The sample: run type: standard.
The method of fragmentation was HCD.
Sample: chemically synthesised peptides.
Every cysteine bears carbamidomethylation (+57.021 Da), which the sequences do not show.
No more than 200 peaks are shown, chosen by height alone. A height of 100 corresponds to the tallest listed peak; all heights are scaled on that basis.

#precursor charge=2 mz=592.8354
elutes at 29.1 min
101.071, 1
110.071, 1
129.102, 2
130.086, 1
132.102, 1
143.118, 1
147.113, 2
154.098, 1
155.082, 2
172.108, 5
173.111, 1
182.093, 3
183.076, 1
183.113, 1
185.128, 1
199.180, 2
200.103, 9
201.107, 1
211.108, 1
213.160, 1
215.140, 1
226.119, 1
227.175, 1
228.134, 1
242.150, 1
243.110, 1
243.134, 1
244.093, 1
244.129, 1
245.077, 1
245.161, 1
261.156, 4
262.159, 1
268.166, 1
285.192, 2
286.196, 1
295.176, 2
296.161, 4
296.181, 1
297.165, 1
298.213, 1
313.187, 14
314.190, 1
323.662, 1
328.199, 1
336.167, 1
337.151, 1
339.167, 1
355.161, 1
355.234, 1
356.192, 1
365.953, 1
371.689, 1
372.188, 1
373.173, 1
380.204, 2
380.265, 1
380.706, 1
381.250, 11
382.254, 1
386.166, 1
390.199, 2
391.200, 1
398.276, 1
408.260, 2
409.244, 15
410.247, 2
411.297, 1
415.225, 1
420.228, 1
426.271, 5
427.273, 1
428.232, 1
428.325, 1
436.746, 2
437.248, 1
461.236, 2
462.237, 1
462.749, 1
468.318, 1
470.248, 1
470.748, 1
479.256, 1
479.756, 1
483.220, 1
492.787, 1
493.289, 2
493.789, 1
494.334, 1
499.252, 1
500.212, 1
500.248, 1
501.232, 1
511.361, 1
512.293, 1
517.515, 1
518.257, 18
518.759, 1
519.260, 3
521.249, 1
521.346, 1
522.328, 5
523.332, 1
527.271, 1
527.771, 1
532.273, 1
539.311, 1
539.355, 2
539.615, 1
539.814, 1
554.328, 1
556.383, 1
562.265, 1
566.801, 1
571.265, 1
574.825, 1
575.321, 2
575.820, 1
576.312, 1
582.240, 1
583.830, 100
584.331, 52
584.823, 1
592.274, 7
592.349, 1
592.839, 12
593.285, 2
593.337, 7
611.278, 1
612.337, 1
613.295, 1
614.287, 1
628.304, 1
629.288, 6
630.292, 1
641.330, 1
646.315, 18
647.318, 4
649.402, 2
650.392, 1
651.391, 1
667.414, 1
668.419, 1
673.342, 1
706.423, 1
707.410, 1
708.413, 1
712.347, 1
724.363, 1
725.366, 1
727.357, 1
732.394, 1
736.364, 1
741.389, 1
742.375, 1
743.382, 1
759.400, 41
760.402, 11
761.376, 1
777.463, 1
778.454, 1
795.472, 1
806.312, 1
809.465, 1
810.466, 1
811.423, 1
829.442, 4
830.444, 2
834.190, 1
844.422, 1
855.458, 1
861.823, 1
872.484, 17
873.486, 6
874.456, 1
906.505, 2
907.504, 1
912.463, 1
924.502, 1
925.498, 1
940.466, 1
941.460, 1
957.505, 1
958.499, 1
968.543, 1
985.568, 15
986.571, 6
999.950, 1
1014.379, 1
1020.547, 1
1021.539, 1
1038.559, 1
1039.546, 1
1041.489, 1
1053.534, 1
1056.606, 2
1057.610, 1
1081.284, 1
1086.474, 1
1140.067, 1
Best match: QALILQGAENK, almost certain, 99%
Elemental formula: C51H89N15O17
Matched intensity: 87%
Neutral mass: 1183.656 Da
Order not fixed by the main ion series: none
Fragment matches: 101.071 = a1; 129.102 = y1-H2O; 130.086 = y1-NH3; 147.113 = y1; 172.108 = a2; 173.111 = a2 isotope; 182.093 = b2-H2O; 183.076 = b2-NH3; 185.128 = internal-AL; 199.180 = internal-LI-CO; 200.103 = b2; 201.107 = b2 isotope; 227.175 = internal-LI; 242.150 = internal-LQ; 244.093 = internal-EN; 244.129 = y2-NH3; 261.156 = y2; 262.159 = y2 isotope; 285.192 = a3; 286.196 = a3 isotope; 295.176 = b3-H2O; 296.161 = b3-NH3; 296.181 = b3-H2O isotope; 297.165 = b3-NH3 isotope; 298.213 = internal-ALI; 313.187 = b3; 314.190 = b3 isotope; 323.662 = y6^2+; 355.234 = internal-ILQ; 371.689 = y7-NH3^2+; 372.188 = y3-H2O; 373.173 = y3-NH3; 380.204 = y7^2+; 380.706 = y7^2+ isotope; 386.166 = internal-QGAE; 390.199 = y3; 391.200 = y3 isotope; 398.276 = a4; 408.260 = b4-H2O; 409.244 = b4-NH3; 410.247 = b4-NH3 isotope; 411.297 = internal-ALIL; 426.271 = b4; 427.273 = b4 isotope; 428.232 = y8-NH3^2+; 436.746 = y8^2+; 437.248 = y8^2+ isotope; 461.236 = y4; 462.237 = y4 isotope; 468.318 = internal-LILQ; 493.289 = y9^2+; 493.789 = y9^2+ isotope; 500.248 = y5-H2O; 501.232 = y5-NH3; 511.361 = a5; 518.257 = y5; 519.260 = y5 isotope; 521.346 = b5-H2O; 522.328 = b5-NH3; 523.332 = b5-NH3 isotope; 539.355 = b5; 583.830 = p-H2O^2+; 584.331 = p-H2O^2+ isotope; 592.839 = p^2+; 593.337 = p^2+ isotope; 628.304 = y6-H2O; 629.288 = y6-NH3; 630.292 = y6-NH3 isotope; 646.315 = y6; 647.318 = y6 isotope; 649.402 = b6-H2O; 650.392 = b6-NH3; 651.391 = b6-NH3 isotope; 667.414 = b6; 668.419 = b6 isotope; 706.423 = b7-H2O; 707.410 = b7-NH3; 708.413 = b7-NH3 isotope; 741.389 = y7-H2O; 742.375 = y7-NH3; 743.382 = y7-NH3 isotope; 759.400 = y7; 760.402 = y7 isotope; 777.463 = b8-H2O; 795.472 = b8; 855.458 = y8-NH3; 872.484 = y8; 873.486 = y8 isotope; 906.505 = b9-H2O; 907.504 = b9-H2O isotope; 968.543 = y9-NH3; 985.568 = y9; 986.571 = y9 isotope; 1020.547 = b10-H2O; 1038.559 = b10; 1056.606 = y10; 1057.610 = y10 isotope